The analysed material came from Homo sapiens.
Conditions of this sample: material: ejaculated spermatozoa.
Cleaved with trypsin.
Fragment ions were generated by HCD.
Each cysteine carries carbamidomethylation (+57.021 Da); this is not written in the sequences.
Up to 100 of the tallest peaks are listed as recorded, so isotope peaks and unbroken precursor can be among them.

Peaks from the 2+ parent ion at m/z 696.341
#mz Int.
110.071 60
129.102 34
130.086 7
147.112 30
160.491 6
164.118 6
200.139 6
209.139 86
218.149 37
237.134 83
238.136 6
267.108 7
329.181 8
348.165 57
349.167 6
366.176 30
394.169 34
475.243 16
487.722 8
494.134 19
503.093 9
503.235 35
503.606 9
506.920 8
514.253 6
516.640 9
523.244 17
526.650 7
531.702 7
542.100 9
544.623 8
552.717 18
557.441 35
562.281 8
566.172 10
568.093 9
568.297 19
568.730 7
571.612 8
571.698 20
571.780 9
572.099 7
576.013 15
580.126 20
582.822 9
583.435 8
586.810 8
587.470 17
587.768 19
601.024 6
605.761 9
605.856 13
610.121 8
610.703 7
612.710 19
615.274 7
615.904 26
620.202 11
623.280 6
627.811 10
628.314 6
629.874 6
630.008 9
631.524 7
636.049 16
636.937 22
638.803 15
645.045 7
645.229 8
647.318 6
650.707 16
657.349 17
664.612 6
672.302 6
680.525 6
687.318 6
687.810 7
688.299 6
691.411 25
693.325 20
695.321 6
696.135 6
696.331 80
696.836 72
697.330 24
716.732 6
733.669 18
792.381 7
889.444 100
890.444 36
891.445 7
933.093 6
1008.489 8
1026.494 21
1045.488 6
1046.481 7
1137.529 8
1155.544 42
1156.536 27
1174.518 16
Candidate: HVEHPVMSGAEAK
Chance of being right: 0.99
Elemental formula: C59H94N18O19S; Bond coverage: 12 of 12; Organism: Homo sapiens; Precursor neutral mass: 1390.667 Da; Order taken from the database: none
Peak identities: {"889.444": "y9", "209.139": "a2", "237.134": "b2", "110.071": "Imm-H", "348.165": "b3-H2O", "1155.544": "y11", "218.149": "y2", "890.444": "y9 isotope", "503.235": "b4", "129.102": "y1-H2O", "366.176": "b3", "147.112": "y1", "1026.494": "y10", "693.325": "y7", "587.768": "b11 2+", "523.244": "b10 2+", "1174.518": "b11", "475.243": "y5", "627.811": "y12 2+", "1008.489": "y10-H2O", "562.281": "y6", "329.181": "y3-H2O", "1137.529": "y11-H2O", "487.722": "b9 2+", "792.381": "y8", "130.086": "y1-NH3", "267.108": "int. EH", "891.445": "y9 2nd isotope", "1045.488": "b10", "200.139": "y2-H2O", "238.136": "b2 isotope", "623.280": "b12 2+", "349.167": "b3-H2O isotope", "628.314": "y12 2+ isotope"}